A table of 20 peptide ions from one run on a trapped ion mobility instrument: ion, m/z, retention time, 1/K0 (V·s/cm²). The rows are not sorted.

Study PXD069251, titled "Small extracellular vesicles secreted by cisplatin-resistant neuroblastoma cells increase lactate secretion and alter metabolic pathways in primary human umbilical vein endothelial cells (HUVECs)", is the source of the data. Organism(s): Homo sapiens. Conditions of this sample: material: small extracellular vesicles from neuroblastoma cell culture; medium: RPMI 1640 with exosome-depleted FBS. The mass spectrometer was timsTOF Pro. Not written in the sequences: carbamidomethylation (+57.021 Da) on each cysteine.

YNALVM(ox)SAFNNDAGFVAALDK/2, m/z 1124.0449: 49.2 min, 1/K0 1.234
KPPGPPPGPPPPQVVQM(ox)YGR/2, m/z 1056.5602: 24.5 min, 1/K0 1.189
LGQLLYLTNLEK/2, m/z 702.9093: 43.1 min, 1/K0 1.020
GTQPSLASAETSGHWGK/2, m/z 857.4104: 20.4 min, 1/K0 1.128
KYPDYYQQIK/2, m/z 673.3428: 19.0 min, 1/K0 0.954
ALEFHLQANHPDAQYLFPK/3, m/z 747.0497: 36.4 min, 1/K0 1.008
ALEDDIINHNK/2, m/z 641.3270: 19.6 min, 1/K0 0.951
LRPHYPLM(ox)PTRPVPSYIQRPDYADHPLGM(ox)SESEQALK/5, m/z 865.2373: 28.2 min, 1/K0 1.029
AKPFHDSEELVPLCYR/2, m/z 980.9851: 28.2 min, 1/K0 1.138
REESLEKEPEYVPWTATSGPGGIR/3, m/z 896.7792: 31.0 min, 1/K0 0.947
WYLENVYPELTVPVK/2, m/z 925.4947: 49.9 min, 1/K0 1.128
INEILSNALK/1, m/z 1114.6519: 30.6 min, 1/K0 1.246
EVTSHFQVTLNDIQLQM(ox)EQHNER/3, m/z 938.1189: 31.6 min, 1/K0 1.047
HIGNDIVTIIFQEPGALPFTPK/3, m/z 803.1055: 55.7 min, 1/K0 0.998
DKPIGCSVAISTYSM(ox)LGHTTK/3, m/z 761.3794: 27.7 min, 1/K0 1.034
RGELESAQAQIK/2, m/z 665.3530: 13.8 min, 1/K0 0.939
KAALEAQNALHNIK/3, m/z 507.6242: 16.2 min, 1/K0 0.823
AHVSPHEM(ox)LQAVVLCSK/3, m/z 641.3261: 21.0 min, 1/K0 0.852
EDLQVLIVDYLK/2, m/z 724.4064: 54.4 min, 1/K0 1.011
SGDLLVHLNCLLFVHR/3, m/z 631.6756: 46.1 min, 1/K0 0.889